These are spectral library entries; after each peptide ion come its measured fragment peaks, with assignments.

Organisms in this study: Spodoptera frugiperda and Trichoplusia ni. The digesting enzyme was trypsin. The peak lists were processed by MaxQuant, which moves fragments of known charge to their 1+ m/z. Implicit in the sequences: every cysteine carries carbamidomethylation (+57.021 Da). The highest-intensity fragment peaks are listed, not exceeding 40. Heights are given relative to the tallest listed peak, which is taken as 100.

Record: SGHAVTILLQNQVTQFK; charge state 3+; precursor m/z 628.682
110.0717 15 <imm(H)>,
120.0810 16 <imm(F)>,
129.1024 14 <y1-H2O>,
136.0759 11,
143.1180 9,
147.1129 12 <y1>,
156.0769 20,
157.1337 16,
159.1129 53,
175.1191 20,
185.1286 14,
187.1079 26,
199.1806 99,
201.1234 11,
227.1754 72,
242.1500 17,
294.1815 17 <y2>,
327.2397 9,
340.2592 15,
353.1562 10 <b4>,
355.2342 13,
523.2880 17 <y4>,
553.2717 12 <b6>,
610.3401 12,
648.3461 22 <b7-H2O>,
666.3574 18 <b7>,
673.2778 18,
674.2778 25,
779.4415 18 <b8>,
787.3640 10,
840.4288 20,
842.3803 10,
843.3848 28,
844.3842 63,
864.4570 10 <y7>,
914.4222 28,
915.4217 82,
955.4543 36,
1028.5063 100,
1068.5398 30
Confidence: 0.99